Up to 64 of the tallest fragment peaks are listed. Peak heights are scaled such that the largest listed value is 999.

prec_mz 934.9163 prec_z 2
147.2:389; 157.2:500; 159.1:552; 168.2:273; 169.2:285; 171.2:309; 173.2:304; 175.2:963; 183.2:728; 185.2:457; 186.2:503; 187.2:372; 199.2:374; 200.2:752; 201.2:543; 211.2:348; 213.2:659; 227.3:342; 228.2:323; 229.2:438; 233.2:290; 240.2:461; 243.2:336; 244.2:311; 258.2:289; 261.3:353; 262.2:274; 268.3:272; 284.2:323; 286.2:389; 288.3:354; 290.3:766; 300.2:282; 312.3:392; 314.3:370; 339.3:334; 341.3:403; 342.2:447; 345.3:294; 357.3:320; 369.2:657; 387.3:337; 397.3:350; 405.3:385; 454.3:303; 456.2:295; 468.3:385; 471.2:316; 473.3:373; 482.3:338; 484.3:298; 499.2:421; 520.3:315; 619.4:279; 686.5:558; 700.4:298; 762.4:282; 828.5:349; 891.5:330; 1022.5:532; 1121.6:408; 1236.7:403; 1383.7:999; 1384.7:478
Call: GVETVFDVMELEDDDR
Match probability: 99%
Alternatives: -
Calculated monoisotopic mass: 1867.8146 Da; Error: +1.9 ppm; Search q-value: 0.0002; Source protein: U5 small nuclear ribonucleoprotein 200 kDa helicase (LOC551530, A0A7M7MXH7); Position in protein: 1972-1987; Species: Apis mellifera
Fragment annotation: b2 (157.2) | y1 (175.2) | a3 (258.2) | b3-H2O (268.3) | b3 (286.2) | y2 (290.3) | b4 (387.3) | y3 (405.3) | y4 (520.3) | y6 (762.4) | y7 (891.5) | y8 (1022.5) | y9 (1121.6) | y10 (1236.7) | y11 (1383.7) | y11 isotope (1384.7)

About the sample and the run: Biological source: Apis mellifera. Recorded for this sample: material: hemocytes; extract: cell-surface tryptic shaving peptides. The protein sample was treated with trypsin for digestion. The fragmentation method was HCD, and the measurements were made on Orbitrap Exploris 240. Fragment m/z values are accurate only to about 0.5.